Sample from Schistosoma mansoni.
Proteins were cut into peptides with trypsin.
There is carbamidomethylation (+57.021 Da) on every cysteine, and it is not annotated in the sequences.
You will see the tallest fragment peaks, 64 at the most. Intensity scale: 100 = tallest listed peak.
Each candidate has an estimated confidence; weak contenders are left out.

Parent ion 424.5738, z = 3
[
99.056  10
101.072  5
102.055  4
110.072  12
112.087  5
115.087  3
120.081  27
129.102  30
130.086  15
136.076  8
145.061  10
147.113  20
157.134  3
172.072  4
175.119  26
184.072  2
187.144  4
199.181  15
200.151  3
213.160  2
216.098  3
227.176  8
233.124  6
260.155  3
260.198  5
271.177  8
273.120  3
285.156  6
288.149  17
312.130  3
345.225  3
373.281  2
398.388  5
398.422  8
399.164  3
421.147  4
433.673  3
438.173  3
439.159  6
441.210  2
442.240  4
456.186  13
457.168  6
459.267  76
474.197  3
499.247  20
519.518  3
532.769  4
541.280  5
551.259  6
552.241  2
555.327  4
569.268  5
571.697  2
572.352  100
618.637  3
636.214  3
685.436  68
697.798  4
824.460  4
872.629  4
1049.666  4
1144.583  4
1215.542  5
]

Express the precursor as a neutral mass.
1270.700 Da, i.e. (m/z − 1.00728) × 3.

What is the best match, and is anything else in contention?
GSGGNTLIIGNLR 99%

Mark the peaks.
175.12 (y1+), 459.27 (y4+), 572.35 (y5+), 685.44 (y6+), 145.06 (b2+), 474.20 (b6+), 271.18 (y2-NH3+), 442.24 (y4-NH3+), 555.33 (y5-NH3+), 184.07 (b3-H2O+), 456.19 (b6-H2O+), 457.17 (b6-NH3+), 569.27 (b7-H2O+), 172.07 (int. GN), 199.18 (int. LI-CO), 216.10 (int. NT), 227.18 (int. LI), 273.12 (int. GNT), 285.16 (int. IGN), 112.09 (imm. R-NH3)

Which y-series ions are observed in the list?
y1, y4, y5 and y6.

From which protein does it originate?
Basement membrane-specific heparan sulfate proteoglycan core protein (A0A5K4F322), residues 3699 to 3711; number of other genes with the same peptide: 1.

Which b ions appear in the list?
b2 and b6.